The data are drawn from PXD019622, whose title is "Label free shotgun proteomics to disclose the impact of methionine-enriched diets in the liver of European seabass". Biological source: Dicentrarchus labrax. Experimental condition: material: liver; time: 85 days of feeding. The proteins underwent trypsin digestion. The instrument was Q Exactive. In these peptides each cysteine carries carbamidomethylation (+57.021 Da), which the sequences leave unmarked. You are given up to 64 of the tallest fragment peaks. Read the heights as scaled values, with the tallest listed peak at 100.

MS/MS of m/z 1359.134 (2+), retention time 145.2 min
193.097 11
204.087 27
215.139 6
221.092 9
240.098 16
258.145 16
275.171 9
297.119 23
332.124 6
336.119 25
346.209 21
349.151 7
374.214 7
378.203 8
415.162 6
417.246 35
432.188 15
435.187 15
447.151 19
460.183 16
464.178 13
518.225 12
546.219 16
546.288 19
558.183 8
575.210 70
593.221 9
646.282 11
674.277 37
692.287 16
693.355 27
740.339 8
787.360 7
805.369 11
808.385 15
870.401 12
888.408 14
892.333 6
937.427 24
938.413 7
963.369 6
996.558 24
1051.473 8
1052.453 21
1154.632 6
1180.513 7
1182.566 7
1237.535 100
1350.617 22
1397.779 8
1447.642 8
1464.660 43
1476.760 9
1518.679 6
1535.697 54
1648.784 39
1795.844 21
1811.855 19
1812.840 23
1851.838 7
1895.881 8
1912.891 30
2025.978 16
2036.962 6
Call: EQGYDVITYLANIGQDEDFEAAQK
Confidence: very high
Other contenders: -
Modifications: none | Monoisotopic mass: 2716.2504 Da | Bonds covered: 18 of 23 | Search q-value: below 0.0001 | Order taken from the database: E1-D5, Q23-K24
Assigned peaks:
GY-CO internal 193.097
IT internal 215.139
GY internal 221.092
b2-H2O 240.098
y2-NH3 258.145
y2 275.171
b3-H2O 297.119
GYD internal 336.119
y3 346.209
QGY internal 349.151
ITY internal 378.203
y4 417.246
GYDV internal 435.187
b4-H2O 460.183
QGYD internal 464.178
y5 546.288
b5-H2O 575.210
b5 593.221
b6-H2O 674.277
b6 692.287
y6 693.355
b7-H2O 787.360
b7 805.369
y7 808.385
b8-H2O 888.408
y8 937.427
b9-H2O 1051.473
y9 1052.453
y10 1180.513
b10 1182.566
y11 1237.535
y12 1350.617
y13-NH3 1447.642
y13 1464.660
y14-NH3 1518.679
y14 1535.697
y15 1648.784
y16 1811.855
y17-NH3 1895.881
y17 1912.891
y18 2025.978